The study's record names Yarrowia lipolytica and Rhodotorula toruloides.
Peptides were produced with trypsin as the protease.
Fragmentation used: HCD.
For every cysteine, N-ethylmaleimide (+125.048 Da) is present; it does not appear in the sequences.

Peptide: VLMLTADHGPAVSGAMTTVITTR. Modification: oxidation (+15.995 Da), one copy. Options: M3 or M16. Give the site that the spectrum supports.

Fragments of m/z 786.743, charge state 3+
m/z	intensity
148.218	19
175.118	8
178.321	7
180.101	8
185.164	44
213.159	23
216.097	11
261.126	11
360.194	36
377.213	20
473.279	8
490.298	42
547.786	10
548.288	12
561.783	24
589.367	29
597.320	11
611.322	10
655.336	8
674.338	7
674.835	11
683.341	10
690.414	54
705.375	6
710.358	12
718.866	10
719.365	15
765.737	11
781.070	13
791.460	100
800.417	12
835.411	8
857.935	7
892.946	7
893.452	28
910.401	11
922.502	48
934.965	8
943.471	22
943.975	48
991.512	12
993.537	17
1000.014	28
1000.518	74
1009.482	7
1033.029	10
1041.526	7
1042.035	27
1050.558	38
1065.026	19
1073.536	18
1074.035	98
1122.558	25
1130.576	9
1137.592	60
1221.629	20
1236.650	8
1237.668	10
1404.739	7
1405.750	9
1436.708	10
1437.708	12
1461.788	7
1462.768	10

M3, not M16, is consistent with y8 at 922.502, y10 at 1050.558 and y11 at 1137.592. Site: M3. Peptide: VLM(+15.99)LTADHGPAVSGAMTTVITTR.

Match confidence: 99%
What each peak is:
- y1, 175.118
- y3, 377.213
- y4, 490.298
- y5, 589.367
- y6, 690.414
- y7, 791.460
- y8, 922.502
- y9, 993.537
- y10, 1050.558
- y11, 1137.592
- y12, 1236.650
- y14, 1404.739
- y18²⁺, 892.946
- y19²⁺, 943.471
- y20²⁺, 1000.014
- y21²⁺, 1073.536
- b2, 213.159
- b3, 360.194
- b4, 473.279
- b11, 1122.558
- b11²⁺, 561.783
- b12, 1221.629
- b12²⁺, 611.322
- b14²⁺, 683.341
- b15, 1436.708
- b15²⁺, 718.866
- b19²⁺, 934.965
- b20²⁺, 991.512
- b21²⁺, 1042.035
- y21-NH3²⁺, 1065.026
- b14-H2O²⁺, 674.338
- b21-H2O²⁺, 1033.029
- a2, 185.164
- precursor-NH3³⁺, 781.070
- int(SGA), 216.097
- int(LM(+15.99)), 261.126
- b14-H2O²⁺ isotope, 674.835
- b15²⁺ isotope, 719.365
- y19²⁺ isotope, 943.975
- y14 isotope, 1405.750
- b15 isotope, 1437.708